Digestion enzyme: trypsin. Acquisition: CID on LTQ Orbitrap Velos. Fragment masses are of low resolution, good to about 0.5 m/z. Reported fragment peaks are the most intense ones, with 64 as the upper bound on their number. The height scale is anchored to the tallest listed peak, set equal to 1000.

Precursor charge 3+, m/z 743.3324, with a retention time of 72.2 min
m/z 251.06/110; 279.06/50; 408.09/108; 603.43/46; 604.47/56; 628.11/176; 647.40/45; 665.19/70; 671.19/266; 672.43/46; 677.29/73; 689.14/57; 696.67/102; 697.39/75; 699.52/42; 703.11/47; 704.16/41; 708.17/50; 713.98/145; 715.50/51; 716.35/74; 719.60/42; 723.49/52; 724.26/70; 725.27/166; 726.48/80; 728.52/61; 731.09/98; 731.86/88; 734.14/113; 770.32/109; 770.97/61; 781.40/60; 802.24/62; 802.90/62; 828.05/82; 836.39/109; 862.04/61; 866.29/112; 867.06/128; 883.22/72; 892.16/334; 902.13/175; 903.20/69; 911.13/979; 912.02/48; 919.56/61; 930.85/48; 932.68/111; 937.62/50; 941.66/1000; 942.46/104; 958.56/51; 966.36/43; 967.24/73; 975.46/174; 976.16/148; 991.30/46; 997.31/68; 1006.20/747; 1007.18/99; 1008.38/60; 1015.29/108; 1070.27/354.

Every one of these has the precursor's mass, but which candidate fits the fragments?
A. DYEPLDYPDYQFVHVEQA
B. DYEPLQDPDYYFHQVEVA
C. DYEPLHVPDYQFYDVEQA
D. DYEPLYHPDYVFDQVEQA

The answer is DYEPLYHPDYVFDQVEQA, option D.

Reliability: high, 99%
Fragment annotation: 251.06: a2, 279.06: b2, 408.09: b3, 671.19: y6-H2O, 689.14: y6, 696.67: b11²⁺, 724.26: y12²⁺, 770.32: b12²⁺, 781.40: b6, 828.05: b13²⁺, 836.39: y7, 892.16: b14²⁺, 902.13: y15-H2O²⁺, 911.13: y15²⁺, 941.66: b15²⁺, 975.46: y16²⁺, 1006.20: b16²⁺, 1015.29: b8, 1070.27: b17²⁺